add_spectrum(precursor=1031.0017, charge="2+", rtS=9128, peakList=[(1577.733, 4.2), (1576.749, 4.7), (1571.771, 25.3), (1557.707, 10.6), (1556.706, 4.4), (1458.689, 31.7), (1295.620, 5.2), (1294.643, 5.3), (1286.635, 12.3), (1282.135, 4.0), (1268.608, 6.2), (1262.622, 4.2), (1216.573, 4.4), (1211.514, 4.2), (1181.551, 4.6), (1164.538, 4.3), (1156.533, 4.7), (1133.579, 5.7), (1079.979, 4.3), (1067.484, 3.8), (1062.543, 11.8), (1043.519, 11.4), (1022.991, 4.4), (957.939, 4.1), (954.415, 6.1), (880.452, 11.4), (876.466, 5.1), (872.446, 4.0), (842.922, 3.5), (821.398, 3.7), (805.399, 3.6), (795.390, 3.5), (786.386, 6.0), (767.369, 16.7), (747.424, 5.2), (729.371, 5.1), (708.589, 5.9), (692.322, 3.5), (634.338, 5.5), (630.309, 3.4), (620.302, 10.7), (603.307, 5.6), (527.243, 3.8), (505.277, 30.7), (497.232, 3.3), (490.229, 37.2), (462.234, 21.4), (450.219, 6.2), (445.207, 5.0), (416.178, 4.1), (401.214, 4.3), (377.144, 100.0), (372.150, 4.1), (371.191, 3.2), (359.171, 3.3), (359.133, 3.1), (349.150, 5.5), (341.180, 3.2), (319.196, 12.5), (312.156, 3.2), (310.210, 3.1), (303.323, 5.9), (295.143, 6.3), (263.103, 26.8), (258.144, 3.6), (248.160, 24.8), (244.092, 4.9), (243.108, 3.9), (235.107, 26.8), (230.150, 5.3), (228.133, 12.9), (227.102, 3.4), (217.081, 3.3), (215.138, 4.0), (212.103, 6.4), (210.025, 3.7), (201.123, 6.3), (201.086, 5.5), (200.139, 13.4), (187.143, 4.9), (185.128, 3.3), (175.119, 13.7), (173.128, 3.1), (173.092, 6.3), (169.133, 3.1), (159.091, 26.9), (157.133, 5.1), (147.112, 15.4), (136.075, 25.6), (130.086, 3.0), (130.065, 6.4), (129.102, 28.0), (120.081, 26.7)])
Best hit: DFNILGDDKYIFDWATK
How sure: 99%
Formula: C97H137N21O29
Monoisotopic mass: 2059.9891 Da
Error: -0.1 ppm
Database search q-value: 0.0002
Order not shown by the fragments: D1-F2, G6-D7, D8-K9
Fragment ions:
  377.144 b3
  490.229 b4
  1458.689 y12
  505.277 y4
  129.102 y1-H2O
  159.091 immonium W
  263.103 b2
  235.107 a2
  120.081 immonium F
  136.075 immonium Y
  1571.771 y13
  248.160 y2
  462.234 a4
  767.369 y6
  147.112 y1
  200.139 internal NI-CO
  228.133 internal NI
  319.196 y3
  1286.635 y10
  880.452 y7
  1043.519 y8
  620.302 y5
  173.092 internal AT
  1268.608 y10-H2O
  786.386 y13++
  603.307 b5
  349.150 a3
  1294.643 b11
  230.150 y2-H2O
  1181.551 b10
  1556.706 b13
  416.178 internal GDDK
  957.939 b16++
  692.322 y11-H2O++
  842.922 y14++
  359.171 internal WAT
  359.133 b3-H2O
  130.086 y1-NH3

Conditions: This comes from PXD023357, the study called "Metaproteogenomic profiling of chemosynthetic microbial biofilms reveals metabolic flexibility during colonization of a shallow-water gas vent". Experimental condition: organism: microbial mat metagenome (Epsilon- and Gammaproteobacteria); material: filamentous microbial biofilm; setting: shallow-water marine gas vent, about 3 m depth; extract: total protein, Laemmli buffer and urea, in-gel trypsin digest; method: label-free nanoLC-MS/MS, C18, Q Exactive HF, data-dependent acquisition. Proteolysis was carried out with trypsin.